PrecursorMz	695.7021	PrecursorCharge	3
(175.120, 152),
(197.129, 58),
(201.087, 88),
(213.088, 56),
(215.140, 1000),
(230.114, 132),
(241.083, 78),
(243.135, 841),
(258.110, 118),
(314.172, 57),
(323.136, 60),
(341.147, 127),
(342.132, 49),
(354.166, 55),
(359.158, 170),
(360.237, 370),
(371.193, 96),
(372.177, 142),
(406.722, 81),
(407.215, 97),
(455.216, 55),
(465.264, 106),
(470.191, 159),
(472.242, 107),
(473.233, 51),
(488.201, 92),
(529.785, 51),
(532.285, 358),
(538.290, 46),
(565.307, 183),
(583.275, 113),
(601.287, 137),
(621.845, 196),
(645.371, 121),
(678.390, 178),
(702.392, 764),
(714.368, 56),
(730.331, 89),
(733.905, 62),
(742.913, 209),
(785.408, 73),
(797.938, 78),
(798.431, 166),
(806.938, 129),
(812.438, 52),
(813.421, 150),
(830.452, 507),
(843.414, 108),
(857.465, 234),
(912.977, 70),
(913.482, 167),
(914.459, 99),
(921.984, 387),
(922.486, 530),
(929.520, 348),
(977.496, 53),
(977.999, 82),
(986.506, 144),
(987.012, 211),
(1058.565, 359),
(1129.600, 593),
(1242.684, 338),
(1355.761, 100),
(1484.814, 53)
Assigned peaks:
- y1, 175.120
- internal AE, 201.087
- a2, 215.140
- internal TQ, 230.114
- b2, 243.135
- internal QE, 258.110
- internal LAE, 314.172
- internal ETQ-H2O, 341.147
- b3-H2O, 354.166
- internal ETQ, 359.158
- y3, 360.237
- internal QEL, 371.193
- b3, 372.177
- y8-H2O 2+, 406.722
- y8-NH3 2+, 407.215
- b4-H2O, 455.216
- y9 2+, 465.264
- internal TQEL, 472.242
- internal EETQ, 488.201
- y10 2+, 529.785
- y5, 532.285
- y11 2+, 565.307
- b5-H2O, 583.275
- b5, 601.287
- y12 2+, 621.845
- y6, 645.371
- y13 2+, 678.390
- y7, 702.392
- b6, 730.331
- y14-H2O 2+, 733.905
- y14 2+, 742.913
- y15-H2O 2+, 797.938
- y15-NH3 2+, 798.431
- y15 2+, 806.938
- y8-H2O, 812.438
- y8-NH3, 813.421
- y8, 830.452
- b7, 843.414
- y16 2+, 857.465
- y17-H2O 2+, 912.977
- y17 2+, 921.984
- y17 2+ 13C, 922.486
- y9, 929.520
- y18-H2O 2+, 977.496
- y18-NH3 2+, 977.999
- y18 2+, 986.506
- y18 2+ 13C, 987.012
- y10, 1058.565
- y11, 1129.600
- y12, 1242.684
- y13, 1355.761
- y14, 1484.814
Peptide call: LEETQELLAEVQGLGDGKR
Match confidence: 99%
Other candidates: none
Molecular formula: C88H149N25O33
Calculated monoisotopic mass: 2084.0750 Da
Mass error: +4.6 ppm
Backbone bonds with an ion: 16 of 18
From protein: Pleckstrin homology domain-containing family O member 1 (PLEKHO1, Q53GL0)
Taxon: Homo sapiens
Precursor neutral mass: 2084.084 Da
Order taken from the database: G15-D16, G17-K18

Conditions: Species of origin: Homo sapiens. For digestion, trypsin was used. Frag. method: HCD.